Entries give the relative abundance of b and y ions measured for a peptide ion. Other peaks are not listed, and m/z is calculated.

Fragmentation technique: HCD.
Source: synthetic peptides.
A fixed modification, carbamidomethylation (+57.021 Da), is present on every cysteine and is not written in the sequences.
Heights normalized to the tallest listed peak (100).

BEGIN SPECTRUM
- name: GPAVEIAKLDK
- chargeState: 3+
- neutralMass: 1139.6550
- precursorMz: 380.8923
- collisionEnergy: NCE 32
│ No. │ Peak m/z │ Intensity │ annotation │
│ 1 │ 147.113 │ 58 │ y1 │
│ 2 │ 155.081 │ 76 │ b2 │
│ 3 │ 226.119 │ 34 │ b3 │
│ 4 │ 252.163 │ 3 │ y4²⁺ │
│ 5 │ 262.140 │ 55 │ y2 │
│ 6 │ 287.682 │ 5 │ y5²⁺ │
│ 7 │ 325.187 │ 4 │ b4 │
│ 8 │ 344.224 │ 16 │ y6²⁺ │
│ 9 │ 375.224 │ 77 │ y3 │
│ 10 │ 408.745 │ 19 │ y7²⁺ │
│ 11 │ 458.279 │ 36 │ y8²⁺ │
│ 12 │ 493.798 │ 25 │ y9²⁺ │
│ 13 │ 497.782 │ 3 │ b10²⁺ │
│ 14 │ 503.319 │ 54 │ y4 │
│ 15 │ 574.356 │ 100 │ y5 │
│ 16 │ 687.440 │ 72 │ y6 │
│ 17 │ 816.483 │ 94 │ y7 │
END SPECTRUM

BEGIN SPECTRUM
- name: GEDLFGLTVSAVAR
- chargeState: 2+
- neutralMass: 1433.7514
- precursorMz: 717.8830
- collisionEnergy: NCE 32
│ No. │ Peak m/z │ Intensity │ annotation │
│ 1 │ 175.119 │ 7 │ y1 │
│ 2 │ 187.071 │ 15 │ b2 │
│ 3 │ 246.156 │ 6 │ y2 │
│ 4 │ 302.098 │ 59 │ b3 │
│ 5 │ 345.224 │ 6 │ y3 │
│ 6 │ 415.182 │ 9 │ b4 │
│ 7 │ 416.262 │ 12 │ y4 │
│ 8 │ 503.294 │ 21 │ y5 │
│ 9 │ 562.251 │ 3 │ b5 │
│ 10 │ 602.362 │ 18 │ y6 │
│ 11 │ 619.272 │ 2 │ b6 │
│ 12 │ 703.410 │ 50 │ y7 │
│ 13 │ 732.356 │ 1 │ b7 │
│ 14 │ 816.494 │ 17 │ y8 │
│ 15 │ 873.515 │ 100 │ y9 │
│ 16 │ 1020.584 │ 72 │ y10 │
│ 17 │ 1133.668 │ 5 │ y11 │
│ 18 │ 1248.695 │ 5 │ y12 │
END SPECTRUM

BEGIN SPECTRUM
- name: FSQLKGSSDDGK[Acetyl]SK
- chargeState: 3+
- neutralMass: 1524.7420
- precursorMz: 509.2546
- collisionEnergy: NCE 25
│ No. │ Peak m/z │ Intensity │ annotation │
│ 1 │ 147.113 │ 1 │ y1 │
│ 2 │ 234.145 │ 3 │ y2 │
│ 3 │ 235.108 │ 23 │ b2 │
│ 4 │ 288.653 │ 1 │ y5²⁺ │
│ 5 │ 346.167 │ 2 │ y6²⁺ │
│ 6 │ 363.166 │ 3 │ b3 │
│ 7 │ 374.703 │ 1 │ b7²⁺ │
│ 8 │ 389.682 │ 3 │ y7²⁺ │
│ 9 │ 404.250 │ 1 │ y3 │
│ 10 │ 461.272 │ 10 │ y4 │
│ 11 │ 475.733 │ 4 │ b9²⁺ │
│ 12 │ 476.250 │ 3 │ b4 │
│ 13 │ 525.757 │ 12 │ y10²⁺ │
│ 14 │ 533.246 │ 3 │ b10²⁺ │
│ 15 │ 576.299 │ 11 │ y5 │
│ 16 │ 582.299 │ 32 │ y11²⁺ │
│ 17 │ 646.328 │ 65 │ y12²⁺ │
│ 18 │ 689.844 │ 100 │ y13²⁺ │
│ 19 │ 691.326 │ 6 │ y6 │
│ 20 │ 748.399 │ 2 │ b7 │
│ 21 │ 778.358 │ 3 │ y7 │
│ 22 │ 922.411 │ 6 │ y9 │
│ 23 │ 1050.506 │ 1 │ y10 │
END SPECTRUM

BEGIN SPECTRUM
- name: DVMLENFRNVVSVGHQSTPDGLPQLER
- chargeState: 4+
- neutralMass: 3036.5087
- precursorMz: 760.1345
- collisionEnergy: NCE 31
│ No. │ Peak m/z │ Intensity │ annotation │
│ 1 │ 175.119 │ 6 │ y1 │
│ 2 │ 215.103 │ 18 │ b2 │
│ 3 │ 304.162 │ 1 │ y2 │
│ 4 │ 321.682 │ 52 │ y5²⁺ │
│ 5 │ 346.143 │ 10 │ b3 │
│ 6 │ 417.246 │ 9 │ y3 │
│ 7 │ 459.227 │ 3 │ b4 │
│ 8 │ 512.775 │ 7 │ y9²⁺ │
│ 9 │ 545.304 │ 11 │ y4 │
│ 10 │ 560.266 │ 3 │ b9²⁺ │
│ 11 │ 609.800 │ 4 │ b10²⁺ │
│ 12 │ 642.357 │ 100 │ y5 │
│ 13 │ 739.373 │ 3 │ y13²⁺ │
│ 14 │ 767.884 │ 3 │ y14²⁺ │
│ 15 │ 812.462 │ 11 │ y7 │
│ 16 │ 817.418 │ 7 │ y15²⁺ │
│ 17 │ 849.425 │ 3 │ b15²⁺ │
│ 18 │ 860.437 │ 11 │ y23³⁺ │
│ 19 │ 860.934 │ 8 │ y16²⁺ │
│ 20 │ 898.132 │ 11 │ y24³⁺ │
│ 21 │ 910.469 │ 6 │ y17²⁺ │
│ 22 │ 913.454 │ 7 │ b16²⁺ │
│ 23 │ 927.489 │ 5 │ y8 │
│ 24 │ 941.812 │ 23 │ y25³⁺ │
│ 25 │ 956.970 │ 4 │ b17²⁺ │
│ 26 │ 1005.482 │ 1 │ b8 │
│ 27 │ 1007.494 │ 14 │ b18²⁺ │
│ 28 │ 1024.542 │ 21 │ y9 │
│ 29 │ 1113.534 │ 4 │ b20²⁺ │
│ 30 │ 1119.525 │ 4 │ b9 │
│ 31 │ 1125.590 │ 3 │ y10 │
│ 32 │ 1142.045 │ 27 │ b21²⁺ │
│ 33 │ 1198.587 │ 8 │ b22²⁺ │
│ 34 │ 1212.622 │ 7 │ y11 │
│ 35 │ 1218.594 │ 4 │ b10 │
│ 36 │ 1317.662 │ 5 │ b11 │
│ 37 │ 1340.680 │ 3 │ y12 │
│ 38 │ 1503.762 │ 3 │ b13 │
END SPECTRUM

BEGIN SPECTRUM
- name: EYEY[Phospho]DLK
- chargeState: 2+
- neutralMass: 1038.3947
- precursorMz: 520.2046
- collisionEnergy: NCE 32
│ No. │ Peak m/z │ Intensity │ annotation │
│ 1 │ 147.113 │ 47 │ y1 │
│ 2 │ 260.197 │ 79 │ y2 │
│ 3 │ 293.113 │ 6 │ b2 │
│ 4 │ 374.152 │ 4 │ y5²⁺ │
│ 5 │ 375.224 │ 26 │ y3 │
│ 6 │ 455.683 │ 6 │ y6²⁺ │
│ 7 │ 618.253 │ 88 │ y4 │
│ 8 │ 747.296 │ 100 │ y5 │
│ 9 │ 910.359 │ 13 │ y6 │
END SPECTRUM

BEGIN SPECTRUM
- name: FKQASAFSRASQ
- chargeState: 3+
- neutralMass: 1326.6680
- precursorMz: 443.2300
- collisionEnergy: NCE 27
│ No. │ Peak m/z │ Intensity │ annotation │
│ 1 │ 147.076 │ 22 │ y1 │
│ 2 │ 234.108 │ 6 │ y2 │
│ 3 │ 274.643 │ 1 │ y5²⁺ │
│ 4 │ 276.171 │ 10 │ b2 │
│ 5 │ 281.653 │ 8 │ b5²⁺ │
│ 6 │ 317.171 │ 5 │ b6²⁺ │
│ 7 │ 348.177 │ 18 │ y6²⁺ │
│ 8 │ 404.229 │ 6 │ b3 │
│ 9 │ 461.247 │ 12 │ y4 │
│ 10 │ 475.266 │ 7 │ b4 │
│ 11 │ 512.272 │ 5 │ b9²⁺ │
│ 12 │ 547.791 │ 4 │ b10²⁺ │
│ 13 │ 548.279 │ 100 │ y5 │
│ 14 │ 562.298 │ 11 │ b5 │
│ 15 │ 590.807 │ 6 │ y11²⁺ │
│ 16 │ 591.307 │ 13 │ b11²⁺ │
│ 17 │ 633.336 │ 26 │ b6 │
│ 18 │ 695.347 │ 57 │ y6 │
│ 19 │ 766.384 │ 15 │ y7 │
│ 20 │ 780.404 │ 1 │ b7 │
│ 21 │ 853.416 │ 2 │ y8 │
END SPECTRUM

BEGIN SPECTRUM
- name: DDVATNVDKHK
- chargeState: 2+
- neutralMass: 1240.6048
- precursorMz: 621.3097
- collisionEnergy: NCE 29
│ No. │ Peak m/z │ Intensity │ annotation │
│ 1 │ 147.113 │ 20 │ y1 │
│ 2 │ 231.061 │ 48 │ b2 │
│ 3 │ 284.172 │ 31 │ y2 │
│ 4 │ 330.130 │ 89 │ b3 │
│ 5 │ 401.167 │ 30 │ b4 │
│ 6 │ 412.267 │ 18 │ y3 │
│ 7 │ 421.230 │ 15 │ y7²⁺ │
│ 8 │ 456.749 │ 39 │ y8²⁺ │
│ 9 │ 502.214 │ 5 │ b5 │
│ 10 │ 506.283 │ 68 │ y9²⁺ │
│ 11 │ 527.294 │ 20 │ y4 │
│ 12 │ 548.257 │ 7 │ b10²⁺ │
│ 13 │ 563.796 │ 21 │ y10²⁺ │
│ 14 │ 626.362 │ 9 │ y5 │
│ 15 │ 715.326 │ 5 │ b7 │
│ 16 │ 740.405 │ 35 │ y6 │
│ 17 │ 841.453 │ 85 │ y7 │
│ 18 │ 912.490 │ 100 │ y8 │
│ 19 │ 1011.558 │ 5 │ y9 │
END SPECTRUM

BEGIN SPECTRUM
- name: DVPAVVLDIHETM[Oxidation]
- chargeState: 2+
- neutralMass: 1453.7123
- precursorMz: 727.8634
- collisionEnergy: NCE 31
│ No. │ Peak m/z │ Intensity │ annotation │
│ 1 │ 166.053 │ 8 │ y1 │
│ 2 │ 215.103 │ 9 │ b2 │
│ 3 │ 267.101 │ 15 │ y2 │
│ 4 │ 312.155 │ 11 │ b3 │
│ 5 │ 383.193 │ 25 │ b4 │
│ 6 │ 396.144 │ 4 │ y3 │
│ 7 │ 482.261 │ 18 │ b5 │
│ 8 │ 533.202 │ 33 │ y4 │
│ 9 │ 581.329 │ 5 │ b6 │
│ 10 │ 620.816 │ 100 │ y11²⁺ │
│ 11 │ 646.286 │ 29 │ y5 │
│ 12 │ 761.313 │ 28 │ y6 │
│ 13 │ 874.398 │ 59 │ y7 │
│ 14 │ 973.466 │ 69 │ y8 │
│ 15 │ 1072.534 │ 38 │ y9 │
│ 16 │ 1143.571 │ 20 │ y10 │
│ 17 │ 1240.624 │ 18 │ y11 │
END SPECTRUM

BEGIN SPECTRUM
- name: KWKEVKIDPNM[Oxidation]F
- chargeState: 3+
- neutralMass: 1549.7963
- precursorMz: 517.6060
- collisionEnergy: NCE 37
│ No. │ Peak m/z │ Intensity │ annotation │
│ 1 │ 166.086 │ 100 │ y1 │
│ 2 │ 313.122 │ 22 │ y2 │
│ 3 │ 315.182 │ 41 │ b2 │
│ 4 │ 336.197 │ 5 │ b5²⁺ │
│ 5 │ 400.245 │ 8 │ b6²⁺ │
│ 6 │ 443.277 │ 14 │ b3 │
│ 7 │ 456.787 │ 8 │ b7²⁺ │
│ 8 │ 514.300 │ 49 │ b8²⁺ │
│ 9 │ 524.217 │ 8 │ y4 │
│ 10 │ 562.827 │ 30 │ b9²⁺ │
│ 11 │ 572.319 │ 16 │ b4 │
│ 12 │ 619.848 │ 76 │ b10²⁺ │
│ 13 │ 671.388 │ 32 │ b5 │
│ 14 │ 693.366 │ 3 │ b11²⁺ │
│ 15 │ 912.567 │ 8 │ b7 │
│ 16 │ 1027.594 │ 24 │ b8 │
END SPECTRUM

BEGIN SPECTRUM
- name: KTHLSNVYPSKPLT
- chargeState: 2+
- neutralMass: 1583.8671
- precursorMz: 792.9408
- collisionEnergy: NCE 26
│ No. │ Peak m/z │ Intensity │ annotation │
│ 1 │ 120.066 │ 1 │ y1 │
│ 2 │ 230.150 │ 2 │ b2 │
│ 3 │ 233.150 │ 4 │ y2 │
│ 4 │ 330.202 │ 100 │ y3 │
│ 5 │ 367.209 │ 7 │ b3 │
│ 6 │ 458.297 │ 8 │ y4 │
│ 7 │ 472.253 │ 3 │ b8²⁺ │
│ 8 │ 480.293 │ 18 │ b4 │
│ 9 │ 520.780 │ 2 │ b9²⁺ │
│ 10 │ 545.329 │ 2 │ y5 │
│ 11 │ 564.296 │ 2 │ b10²⁺ │
│ 12 │ 567.325 │ 6 │ b5 │
│ 13 │ 628.343 │ 14 │ b11²⁺ │
│ 14 │ 642.382 │ 49 │ y6 │
│ 15 │ 676.870 │ 15 │ b12²⁺ │
│ 16 │ 678.370 │ 27 │ y12²⁺ │
│ 17 │ 681.368 │ 4 │ b6 │
│ 18 │ 728.893 │ 14 │ y13²⁺ │
│ 19 │ 733.412 │ 50 │ b13²⁺ │
│ 20 │ 780.436 │ 32 │ b7 │
│ 21 │ 805.445 │ 21 │ y7 │
│ 22 │ 904.514 │ 3 │ y8 │
│ 23 │ 943.500 │ 83 │ b8 │
│ 24 │ 1018.557 │ 4 │ y9 │
│ 25 │ 1040.552 │ 4 │ b9 │
│ 26 │ 1105.589 │ 15 │ y10 │
│ 27 │ 1127.584 │ 11 │ b10 │
│ 28 │ 1218.673 │ 5 │ y11 │
│ 29 │ 1255.679 │ 55 │ b11 │
END SPECTRUM